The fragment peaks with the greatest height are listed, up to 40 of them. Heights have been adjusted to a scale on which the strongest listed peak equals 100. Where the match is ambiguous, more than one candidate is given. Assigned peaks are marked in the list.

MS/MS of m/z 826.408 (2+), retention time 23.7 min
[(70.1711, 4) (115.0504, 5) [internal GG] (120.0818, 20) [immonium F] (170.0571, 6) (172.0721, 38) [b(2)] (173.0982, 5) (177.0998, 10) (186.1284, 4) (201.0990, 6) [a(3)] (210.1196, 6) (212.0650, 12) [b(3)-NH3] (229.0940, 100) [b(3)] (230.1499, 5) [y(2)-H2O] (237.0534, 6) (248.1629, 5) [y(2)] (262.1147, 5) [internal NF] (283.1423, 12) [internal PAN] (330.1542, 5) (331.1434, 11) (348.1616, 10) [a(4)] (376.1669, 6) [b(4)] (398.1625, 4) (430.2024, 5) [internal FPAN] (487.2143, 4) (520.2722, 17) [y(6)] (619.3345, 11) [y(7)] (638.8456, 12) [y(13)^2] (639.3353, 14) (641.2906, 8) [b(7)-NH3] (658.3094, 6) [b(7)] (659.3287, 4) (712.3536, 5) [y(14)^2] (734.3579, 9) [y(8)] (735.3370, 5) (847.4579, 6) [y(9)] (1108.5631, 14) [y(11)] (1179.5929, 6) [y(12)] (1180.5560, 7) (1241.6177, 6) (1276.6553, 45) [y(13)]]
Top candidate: NGGFPANFLDVGGSATK [99%]
Modifications: none
Chemical formula: C73H110N20O24
Backbone bonds with an ion: 11 of 16
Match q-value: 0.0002
Taxon: Apis mellifera
Precursor neutral mass: 1650.801 Da

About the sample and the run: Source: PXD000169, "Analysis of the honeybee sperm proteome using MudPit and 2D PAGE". The material is from Apis mellifera. Sample details: material: sperm; time: adult male, 2-3 weeks after emergence; method: MudPIT, strong cation exchange then C18, Agilent QTOF. Proteins were digested with trypsin.